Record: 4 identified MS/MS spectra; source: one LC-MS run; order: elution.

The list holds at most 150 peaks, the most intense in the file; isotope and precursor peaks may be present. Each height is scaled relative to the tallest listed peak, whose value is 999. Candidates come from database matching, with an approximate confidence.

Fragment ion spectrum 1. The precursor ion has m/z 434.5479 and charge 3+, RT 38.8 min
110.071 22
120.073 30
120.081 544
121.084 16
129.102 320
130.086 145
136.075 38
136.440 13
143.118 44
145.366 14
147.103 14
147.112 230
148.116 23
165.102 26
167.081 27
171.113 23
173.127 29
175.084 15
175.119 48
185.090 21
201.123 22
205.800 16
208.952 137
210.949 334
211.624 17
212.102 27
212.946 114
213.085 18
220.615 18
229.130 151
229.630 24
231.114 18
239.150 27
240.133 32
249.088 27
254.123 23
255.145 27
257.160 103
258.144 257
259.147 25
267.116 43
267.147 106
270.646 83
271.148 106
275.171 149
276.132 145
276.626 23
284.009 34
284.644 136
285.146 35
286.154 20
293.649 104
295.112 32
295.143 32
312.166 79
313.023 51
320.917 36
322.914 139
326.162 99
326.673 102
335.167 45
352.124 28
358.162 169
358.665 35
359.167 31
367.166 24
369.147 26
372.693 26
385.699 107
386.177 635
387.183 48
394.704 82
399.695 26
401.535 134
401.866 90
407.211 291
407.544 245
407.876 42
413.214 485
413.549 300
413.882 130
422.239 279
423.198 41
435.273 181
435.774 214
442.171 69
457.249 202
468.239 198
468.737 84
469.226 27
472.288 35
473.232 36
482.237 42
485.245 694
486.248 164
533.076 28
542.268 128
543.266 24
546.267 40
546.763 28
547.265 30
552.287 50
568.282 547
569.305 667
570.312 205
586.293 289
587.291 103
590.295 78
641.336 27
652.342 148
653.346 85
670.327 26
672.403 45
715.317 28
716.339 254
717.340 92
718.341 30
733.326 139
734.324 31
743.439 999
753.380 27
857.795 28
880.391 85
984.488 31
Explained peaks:
y1 +K	147.112
y2 +Q	275.171
y3 +F	422.239
y3^2+	211.624
y4 +F	569.305
y5 +M[Oxidation]	716.339
b2 +NR	271.148
b3 +D	386.177
b4 +V	485.245
b5 +T	586.293
b5^2+	293.649
b6 +M[Oxidation]	733.326
b6^2+	367.166
b7 +F	880.391
y1-18	129.102
y1-17	130.086
y2-18	257.160
y2-17	258.144
y4-17	552.287
y5-64	652.342
b2-17	254.123
b3-17	369.147
b5-18	568.282
b5-18^2+	284.644
b6-18	715.317
b6-18^2+	358.162
a4	457.249
prec-64^3+	413.214
internal-VT-28	173.127
internal-VT	201.123
internal-TM[Oxidation]	249.088
internal-M[Oxidation]F-28	267.116
internal-FF-28	267.147
internal-FQ	276.132
internal-M[Oxidation]F	295.112
internal-FF	295.143
internal-FFQ	423.198
immonium F	120.081
immonium F M+1	121.084
y1 M+1	148.116
y2-17 M+1	259.147
b5-18^2+ M+1	285.146
b6-18^2+ M+1	358.665
b6-18^2+ M+2	359.167
b3 M+1	387.183
prec-64^3+ M+1	413.549
prec-64^3+ M+2	413.882
b4 M+1	486.248
y4 M+1	570.312
b5 M+1	587.291
y5-64 M+1	653.346
y5 M+1	717.340
y5 M+2	718.341
b6 M+1	734.324
Top hit: NRDVTM[Oxidation]FFQK
Confidence: almost certain
Chemical formula: C57H88N16O17S
Intensity explained: 61%
Protein match: UL16-binding protein 1 (ULBP1, Q9BZM6)

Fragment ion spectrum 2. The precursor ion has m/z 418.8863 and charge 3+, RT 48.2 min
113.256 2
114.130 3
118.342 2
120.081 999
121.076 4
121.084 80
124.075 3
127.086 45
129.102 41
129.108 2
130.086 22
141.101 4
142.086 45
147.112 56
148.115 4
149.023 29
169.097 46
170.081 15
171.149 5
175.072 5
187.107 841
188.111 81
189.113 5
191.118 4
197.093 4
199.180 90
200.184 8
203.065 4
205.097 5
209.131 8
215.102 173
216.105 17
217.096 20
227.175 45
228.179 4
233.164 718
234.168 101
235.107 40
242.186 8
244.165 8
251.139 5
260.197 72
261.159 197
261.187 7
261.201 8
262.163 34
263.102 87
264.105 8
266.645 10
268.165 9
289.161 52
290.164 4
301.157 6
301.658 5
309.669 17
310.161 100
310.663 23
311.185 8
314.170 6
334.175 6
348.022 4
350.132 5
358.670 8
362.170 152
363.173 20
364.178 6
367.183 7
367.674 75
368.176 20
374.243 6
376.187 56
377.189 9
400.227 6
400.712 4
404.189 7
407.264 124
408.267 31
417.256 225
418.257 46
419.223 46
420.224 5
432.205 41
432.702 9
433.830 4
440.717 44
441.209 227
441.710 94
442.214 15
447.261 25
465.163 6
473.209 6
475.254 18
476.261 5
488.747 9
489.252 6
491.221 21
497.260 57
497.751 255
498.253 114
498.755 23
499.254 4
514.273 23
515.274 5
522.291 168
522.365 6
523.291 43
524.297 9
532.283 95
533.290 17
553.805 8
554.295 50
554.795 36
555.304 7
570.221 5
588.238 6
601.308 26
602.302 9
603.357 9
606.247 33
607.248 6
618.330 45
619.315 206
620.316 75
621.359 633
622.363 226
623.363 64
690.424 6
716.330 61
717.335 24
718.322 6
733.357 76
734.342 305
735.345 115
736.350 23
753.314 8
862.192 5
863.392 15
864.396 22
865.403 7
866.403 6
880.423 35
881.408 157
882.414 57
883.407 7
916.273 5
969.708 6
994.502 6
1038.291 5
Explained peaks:
y1 +K	147.112
y3 +NR	417.256
y3^2+	209.131
y4 +N[Deamidated]	532.283
y4^2+	266.645
y5 +S	619.315
y5^2+	310.161
y6 +D	734.342
y6^2+	367.674
y7 +F	881.408
y7^2+	441.209
y8 +L	994.502
y8^2+	497.751
y9^2+ +L	554.295
b2 +FL	261.159
b3 +L	374.243
y1-18	129.102
y1-17	130.086
y3-17	400.227
y4-18	514.273
y5-18	601.308
y5-18^2+	301.157
y6-18	716.330
y6-18^2+	358.670
y7-18	863.392
y7-18^2+	432.205
y8-18^2+	488.747
b5-18	618.330
a2	233.164
internal-DS-28	175.072
internal-LL-28	199.180
internal-DS	203.065
internal-LL	227.175
internal-FD-28	235.107
internal-FD	263.102
internal-FDS	350.132
internal-LFD	376.187
internal-FDSN[Deamidated]	465.163
internal-SN[Deamidated]NR	473.209
immonium F	120.081
immonium F M+1	121.084
y1 M+1	148.115
internal-LL-28 M+1	200.184
internal-LL M+1	228.179
a2 M+1	234.168
b2 M+1	262.163
internal-FD M+1	264.105
y5^2+ M+1	310.663
y6^2+ M+1	368.176
internal-LFD M+1	377.189
y3 M+1	418.257
y7-18^2+ M+1	432.702
y7^2+ M+1	441.710
y7^2+ M+2	442.214
y8-18^2+ M+1	489.252
y8^2+ M+1	498.253
y8^2+ M+2	498.755
y8^2+ M+3	499.254
y4-18 M+1	515.274
y4 M+1	533.290
y9^2+ M+1	554.795
y5 M+1	620.316
y6-18 M+1	717.335
y6 M+1	735.345
y6 M+2	736.350
y7 M+1	882.414
Top hit: FLLFDSN[Deamidated]NRK
Confidence: highly likely
Chemical formula: C57H87N15O17
Intensity explained: 60%

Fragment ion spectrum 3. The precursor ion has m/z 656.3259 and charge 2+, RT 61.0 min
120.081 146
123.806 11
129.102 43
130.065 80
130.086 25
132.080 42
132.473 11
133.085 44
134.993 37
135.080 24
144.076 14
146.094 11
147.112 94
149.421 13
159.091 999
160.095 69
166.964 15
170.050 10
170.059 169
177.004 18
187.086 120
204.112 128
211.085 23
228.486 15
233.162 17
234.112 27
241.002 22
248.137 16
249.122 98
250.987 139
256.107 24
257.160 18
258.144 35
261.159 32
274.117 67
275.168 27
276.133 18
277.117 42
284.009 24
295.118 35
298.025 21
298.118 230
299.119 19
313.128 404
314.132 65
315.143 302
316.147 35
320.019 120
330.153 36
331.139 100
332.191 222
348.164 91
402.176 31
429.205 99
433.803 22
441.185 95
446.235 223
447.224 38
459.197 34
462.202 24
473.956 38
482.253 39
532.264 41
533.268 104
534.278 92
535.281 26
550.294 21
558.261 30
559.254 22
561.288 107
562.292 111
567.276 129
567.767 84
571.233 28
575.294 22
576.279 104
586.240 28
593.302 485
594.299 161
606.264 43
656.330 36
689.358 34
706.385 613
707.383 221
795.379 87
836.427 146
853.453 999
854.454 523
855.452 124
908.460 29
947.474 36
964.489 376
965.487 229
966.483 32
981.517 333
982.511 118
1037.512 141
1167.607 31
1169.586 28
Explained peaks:
y1 +K	147.112
y2 +Q	275.168
y3 +G	332.191
y4 +N	446.235
y5 +F	593.302
y6 +L	706.385
y7 +F	853.453
y8 +Q	981.517
b3 +GSW	331.139
b4 +Q	459.197
b5 +F	606.264
y1-18	129.102
y1-17	130.086
y2-18	257.160
y2-17	258.144
y4-17	429.205
y5-17	576.279
y6-17	689.358
y7-17	836.427
y8-17	964.489
b3-18	313.128
b4-18	441.185
prec^2+	656.330
internal-FL-28	233.162
internal-QF-28	248.137
internal-SW-18	256.107
internal-FL	261.159
internal-SW	274.117
internal-QF	276.133
internal-WQ	315.143
internal-SWQ	402.176
internal-WQFL	575.294
immonium F	120.081
immonium W	159.091
immonium W M+1	160.095
b3-18 M+1	314.132
internal-WQ M+1	316.147
y6 M+1	707.383
y7 M+1	854.454
y7 M+2	855.452
y8-17 M+1	965.487
y8-17 M+2	966.483
Top hit: GSWQFLFNGQK
Confidence: almost certain
Chemical formula: C62H86N16O16
Intensity explained: 70%
Protein match: UL16-binding protein 1 (ULBP1, Q9BZM6)

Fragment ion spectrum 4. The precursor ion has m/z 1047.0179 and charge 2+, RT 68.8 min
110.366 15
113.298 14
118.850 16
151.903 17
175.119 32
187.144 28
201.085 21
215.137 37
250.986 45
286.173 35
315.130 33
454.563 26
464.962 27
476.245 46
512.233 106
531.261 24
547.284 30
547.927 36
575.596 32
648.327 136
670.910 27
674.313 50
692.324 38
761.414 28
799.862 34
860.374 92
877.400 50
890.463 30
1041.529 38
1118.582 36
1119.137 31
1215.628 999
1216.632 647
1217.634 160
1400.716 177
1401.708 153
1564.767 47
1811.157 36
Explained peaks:
y1 +R	175.119
y4 +SVD	476.245
y5 +A	547.284
y6 +T	648.327
y7 +I	761.414
y11	1118.582
y12 +P	1215.628
y14 +GQ	1400.716
b2 +TL	215.137
b3 +A	286.173
b6 +ENY	692.324
b8 +GQ	877.400
b5-17	512.233
b6-18	674.313
b8-17	860.374
a2	187.144
internal-AE	201.085
internal-AEN	315.130
y12 M+1	1216.632
y12 M+2	1217.634
y14 M+1	1401.708
Top hit: TLAENYGQPGATQITASVDR via the M+1 peak
Confidence: highly likely
Chemical formula: C88H142N26O33
Intensity explained: 86%
Protein match: Tetraspanin-11 (TSPAN11, A1L157)

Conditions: Source species: Homo sapiens. Proteins were cut into peptides with trypsin. The data were collected using HCD fragmentation.